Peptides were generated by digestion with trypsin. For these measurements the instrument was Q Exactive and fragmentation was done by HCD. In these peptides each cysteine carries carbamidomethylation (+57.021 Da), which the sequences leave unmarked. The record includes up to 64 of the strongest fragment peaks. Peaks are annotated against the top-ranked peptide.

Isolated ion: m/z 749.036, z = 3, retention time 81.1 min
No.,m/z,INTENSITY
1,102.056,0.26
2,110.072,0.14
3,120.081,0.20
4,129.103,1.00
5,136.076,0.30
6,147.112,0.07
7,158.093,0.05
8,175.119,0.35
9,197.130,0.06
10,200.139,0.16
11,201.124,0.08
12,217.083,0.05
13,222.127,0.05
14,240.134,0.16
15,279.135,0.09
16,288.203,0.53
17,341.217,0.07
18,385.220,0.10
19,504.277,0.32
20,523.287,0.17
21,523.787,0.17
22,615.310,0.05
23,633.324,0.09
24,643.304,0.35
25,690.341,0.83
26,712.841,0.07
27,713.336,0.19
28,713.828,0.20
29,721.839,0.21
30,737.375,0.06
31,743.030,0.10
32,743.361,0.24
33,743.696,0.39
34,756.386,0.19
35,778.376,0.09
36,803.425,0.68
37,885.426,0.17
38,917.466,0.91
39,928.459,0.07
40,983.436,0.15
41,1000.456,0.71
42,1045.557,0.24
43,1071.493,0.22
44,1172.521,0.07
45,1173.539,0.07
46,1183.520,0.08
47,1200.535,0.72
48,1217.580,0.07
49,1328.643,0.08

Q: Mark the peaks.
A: immonium E at 102.056, y1-NH3 at 158.093, y1 at 175.119, int. ES at 217.083, y2 at 288.203, b3 at 385.220, y4 at 504.277, y9^2 at 523.287, y9^2 M+1 at 523.787, y5-H2O at 615.310, y5 at 633.324, b5 at 643.304, y6 at 690.341, b12-H2O^2 at 712.841, b12^2 at 721.839, precursor-H2O^3 at 743.030, precursor-NH3^3 at 743.361, precursor-NH3^3 M+1 at 743.696, b6 at 756.386, b13^2 at 778.376, y7 at 803.425, b7 at 885.426, y8 at 917.466, b8-NH3 at 983.436, b8 at 1000.456, y9 at 1045.557, b9 at 1071.493, b10-NH3 at 1183.520, b10 at 1200.535, b11 at 1328.643

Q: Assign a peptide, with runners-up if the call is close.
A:
1. RLDEELEDAEKNLGESEIR (99%)

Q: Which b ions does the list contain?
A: b3, b5, b6, b7, b8, b9, b10, b11, b12 and b13.

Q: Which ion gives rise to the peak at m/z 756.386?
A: m/z 756.386 is labelled b6, which refers to the first 6 residues (RLDEEL), charge 1+.

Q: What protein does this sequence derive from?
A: 26S proteasome non-ATPase regulatory subunit 6 (PSMD6, Q15008), residues 83 to 101.